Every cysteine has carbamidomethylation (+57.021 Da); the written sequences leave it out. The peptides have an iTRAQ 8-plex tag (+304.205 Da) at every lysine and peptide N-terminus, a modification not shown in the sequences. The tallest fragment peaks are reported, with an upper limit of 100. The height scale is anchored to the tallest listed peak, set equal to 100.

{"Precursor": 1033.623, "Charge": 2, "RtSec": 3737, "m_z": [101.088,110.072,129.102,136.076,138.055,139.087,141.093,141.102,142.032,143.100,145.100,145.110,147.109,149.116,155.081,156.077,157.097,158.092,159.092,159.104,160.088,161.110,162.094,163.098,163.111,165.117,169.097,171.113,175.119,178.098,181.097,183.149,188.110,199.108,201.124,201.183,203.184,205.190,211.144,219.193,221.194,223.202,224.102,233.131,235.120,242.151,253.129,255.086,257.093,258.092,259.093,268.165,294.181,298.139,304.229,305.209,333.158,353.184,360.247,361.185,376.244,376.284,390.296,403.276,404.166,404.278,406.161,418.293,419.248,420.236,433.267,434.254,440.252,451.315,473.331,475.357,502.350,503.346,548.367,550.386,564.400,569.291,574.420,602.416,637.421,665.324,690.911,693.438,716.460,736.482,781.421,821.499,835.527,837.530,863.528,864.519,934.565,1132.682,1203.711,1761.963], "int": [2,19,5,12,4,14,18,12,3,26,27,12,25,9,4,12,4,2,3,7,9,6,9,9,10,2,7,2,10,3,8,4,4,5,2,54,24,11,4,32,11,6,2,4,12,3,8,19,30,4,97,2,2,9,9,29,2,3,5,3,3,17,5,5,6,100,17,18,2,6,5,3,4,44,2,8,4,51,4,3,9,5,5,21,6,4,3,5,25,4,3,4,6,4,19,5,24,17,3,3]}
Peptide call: VVVNFAPTIQEIK (confident)
Formula: C82[13C]14H160N22[15N]2O25 | Calculated mass: 2065.2397 Da | Bonds covered: 10 of 12 | Source protein: Neuronal growth regulator 1 (NEGR1, Q7Z3B1) | Precursor neutral mass: 2065.231 Da | Order taken from the database: P7-I9
Matched peaks: 404.278 -> b1, 503.346 -> b2, 451.315 -> y1, 305.209 -> cleaved tag, 716.460 -> b4, 934.565 -> b6, 602.416 -> b3, 863.528 -> b5, 376.284 -> a1, 564.400 -> y2, 475.357 -> a2, 835.527 -> a5, 693.438 -> y3, 569.291 -> internal-PTIQE, 574.420 -> a3, 440.252 -> internal-PTIQ, 821.499 -> y4, 1203.711 -> y8, 361.185 -> internal-VNF

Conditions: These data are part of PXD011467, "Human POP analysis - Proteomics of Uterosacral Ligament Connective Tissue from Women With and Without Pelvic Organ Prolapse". The sample was taken from Homo sapiens. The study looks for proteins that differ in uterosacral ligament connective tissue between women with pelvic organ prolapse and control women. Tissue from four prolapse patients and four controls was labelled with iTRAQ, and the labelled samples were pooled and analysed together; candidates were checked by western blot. Protein cleavage by trypsin. Mass spectrometer used: Q Exactive.